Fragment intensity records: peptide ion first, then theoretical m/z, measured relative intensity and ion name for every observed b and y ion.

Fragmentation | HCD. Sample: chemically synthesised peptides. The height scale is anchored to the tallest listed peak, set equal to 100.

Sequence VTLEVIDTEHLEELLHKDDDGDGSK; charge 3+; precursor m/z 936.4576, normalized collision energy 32
147.1128 6 (y(1)),
201.1234 12 (b(2)),
234.1448 5 (y(2)),
291.1663 5 (y(3)),
443.2500 9 (b(4)),
463.2147 8 (y(5)),
542.3184 5 (b(5)),
578.2416 3 (y(6)),
808.2955 4 (y(8)),
904.4265 8 (y(16)^2),
936.4911 100 (b(16)^2),
1019.4716 9 (y(18)^2),
1076.9851 12 (y(19)^2),
1133.5271 20 (y(20)^2),
1183.0613 8 (y(21)^2),
1186.5334 4 (y(11)),
1247.5826 8 (y(22)^2),
1304.1246 6 (y(23)^2),
1428.6602 3 (y(13))

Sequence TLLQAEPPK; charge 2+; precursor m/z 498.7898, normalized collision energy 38
147.1128 17 (y(1)),
215.1390 26 (b(2)),
244.1656 19 (y(2)),
328.2231 2 (b(3)),
341.2183 100 (y(3)),
541.2980 13 (y(5)),
669.3566 9 (y(6)),
782.4407 13 (y(7))

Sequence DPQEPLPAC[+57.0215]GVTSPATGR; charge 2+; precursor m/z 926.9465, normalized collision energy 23
175.1190 1 (y(1)),
213.0870 1 (b(2)),
232.1404 4 (y(2)),
333.1881 3 (y(3)),
341.1456 10 (b(3)),
470.1881 85 (b(4)),
501.2780 17 (y(5)),
567.2409 5 (b(5)),
587.2877 17 (y(12)^2),
588.3100 8 (y(6)),
680.3250 48 (b(6)),
689.3577 11 (y(7)),
692.3561 46 (y(14)^2),
756.8774 11 (y(15)^2),
788.4261 1 (y(8)),
820.9067 22 (y(16)^2),
845.4476 8 (y(9)),
848.4149 5 (b(8)),
869.4330 17 (y(17)^2),
1005.4782 9 (y(10)),
1008.4455 5 (b(9)),
1076.5153 3 (y(11)),
1164.5354 7 (b(11)),
1173.5681 81 (y(12)),
1265.5830 4 (b(12)),
1286.6521 5 (y(13)),
1352.6151 7 (b(13)),
1383.7050 100 (y(14)),
1512.7476 10 (y(15)),
1621.7527 1 (b(16))

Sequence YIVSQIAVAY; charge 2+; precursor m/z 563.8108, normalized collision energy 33
182.0812 100 (y(1)),
253.1183 37 (y(2)),
277.1547 11 (b(2)),
376.2231 5 (b(3)),
591.3137 12 (b(5)),
704.3978 13 (b(6)),
775.4349 11 (b(7))

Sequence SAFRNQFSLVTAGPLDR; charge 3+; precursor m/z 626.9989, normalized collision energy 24
159.0764 2 (b(2)),
175.1190 4 (y(1)),
250.6450 5 (y(4)^2),
279.1557 2 (y(5)^2),
290.1459 1 (y(2)),
314.6743 1 (y(6)^2),
352.6774 1 (b(6)^2),
365.1981 12 (y(7)^2),
403.2299 1 (y(3)),
414.7323 6 (y(8)^2),
426.2116 4 (b(7)^2),
469.7276 13 (b(8)^2),
471.2744 1 (y(9)^2),
500.2827 31 (y(4)),
514.7904 1 (y(10)^2),
526.2696 26 (b(9)^2),
557.3042 100 (y(5)),
575.8038 17 (b(10)^2),
626.3276 22 (b(11)^2),
628.3413 54 (y(6)),
661.8462 3 (b(12)^2),
690.3569 6 (b(13)^2),
704.3475 5 (b(6)),
729.3890 96 (y(7)),
787.4259 1 (y(14)^2),
828.4574 25 (y(8)),
851.4158 7 (b(7)),
860.9601 2 (y(15)^2),
938.4479 13 (b(8)),
941.5414 5 (y(9)),
1028.5735 4 (y(10)),
1051.5320 28 (b(9)),
1150.6003 9 (b(10)),
1175.6418 1 (y(11)),
1251.6481 1 (b(11)),
1379.7067 1 (b(13))

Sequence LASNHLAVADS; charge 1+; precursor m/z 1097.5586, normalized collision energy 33
185.1284 5 (b(2)),
272.1605 2 (b(3)),
386.2034 4 (b(4)),
523.2623 100 (b(5)),
636.3464 73 (b(6)),
707.3835 63 (b(7)),
712.3624 6 (y(7)),
806.4519 29 (b(8)),
877.4890 7 (b(9)),
992.5160 8 (b(10))

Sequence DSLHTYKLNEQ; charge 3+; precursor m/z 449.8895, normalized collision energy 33
147.0764 100 (y(1)),
203.0663 17 (b(2)),
276.1190 2 (y(2)),
448.2296 1 (y(7)^2),
453.2092 12 (b(4)),
479.7533 4 (b(8)^2),
503.2460 4 (y(4)),
516.7591 9 (y(8)^2),
536.7747 5 (b(9)^2),
554.2569 15 (b(5)),
573.3011 3 (y(9)^2),
601.2960 6 (b(10)^2),
616.8171 3 (y(10)^2),
631.3409 3 (y(5)),
717.3203 12 (b(6)),
794.4043 3 (y(6)),
845.4152 2 (b(7)),
895.4520 3 (y(7)),
958.4993 3 (b(8))

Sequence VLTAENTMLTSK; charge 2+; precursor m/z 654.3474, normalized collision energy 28
147.1128 3 (y(1)),
213.1598 39 (b(2)),
234.1448 9 (y(2)),
314.2074 12 (b(3)),
335.1925 13 (y(3)),
385.2445 1 (b(4)),
448.2766 8 (y(4)),
462.2288 1 (y(8)^2),
548.2712 11 (y(10)^2),
579.3171 6 (y(5)),
604.8132 5 (y(11)^2),
628.3301 1 (b(6)),
680.3647 6 (y(6)),
794.4077 23 (y(7)),
923.4503 38 (y(8)),
994.4874 37 (y(9)),
1095.5350 100 (y(10)),
1208.6191 6 (y(11))

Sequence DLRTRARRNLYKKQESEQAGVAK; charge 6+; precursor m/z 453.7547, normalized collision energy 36
147.1128 68 (y(1)),
159.1128 4 (y(3)^2),
187.6235 3 (y(4)^2),
218.1499 100 (y(2)),
223.1421 4 (y(5)^2),
317.2183 21 (y(3)),
321.6877 1 (b(5)^2),
342.5407 2 (b(8)^3),
374.2398 86 (y(4)),
380.5550 2 (b(9)^3),
385.2194 2 (b(3)),
418.2497 2 (b(10)^3),
435.2568 4 (b(7)^2),
445.2769 25 (y(5)),
472.6041 3 (b(11)^3),
486.2671 2 (b(4)),
515.3024 6 (b(12)^3),
587.8068 3 (y(11)^2),
600.6870 5 (b(14)^3),
643.7012 12 (b(15)^3),
669.0361 3 (y(17)^3),
672.7119 3 (b(16)^3),
715.7260 3 (b(17)^3)

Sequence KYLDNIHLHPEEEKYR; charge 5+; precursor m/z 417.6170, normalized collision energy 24
169.5948 2 (y(2)^2),
175.1190 5 (y(1)),
199.1115 2 (y(4)^3),
233.6423 2 (y(3)^2),
292.1656 2 (b(2)),
298.1635 11 (y(4)^2),
317.4908 100 (y(7)^3),
338.1823 18 (y(2)),
362.6848 2 (y(5)^2),
378.8733 7 (b(9)^3),
400.8718 3 (y(9)^3),
405.2496 2 (b(3)),
427.2061 5 (y(6)^2),
442.7349 4 (b(7)^2),
446.5581 48 (y(10)^3),
454.2385 4 (b(11)^3),
466.2773 2 (y(3)),
475.7325 49 (y(7)^2),
484.2528 8 (y(11)^3),
497.2527 9 (b(12)^3),
499.2769 2 (b(8)^2),
520.2766 7 (b(4)),
522.2671 9 (y(12)^3),
544.2620 5 (y(8)^2),
560.6094 40 (y(13)^3),
567.8063 12 (b(9)^2),
595.3198 2 (y(4)),
598.3041 17 (y(14)^3),
600.8040 3 (y(9)^2),
634.3195 5 (b(5)),
669.3335 5 (y(10)^2),
724.3624 3 (y(5)),
725.8755 1 (y(11)^2),
747.4036 2 (b(6)),
782.8970 1 (y(12)^2),
840.4105 1 (y(13)^2),
853.4050 2 (y(6)),
950.4578 2 (y(7)),
997.5466 5 (b(8))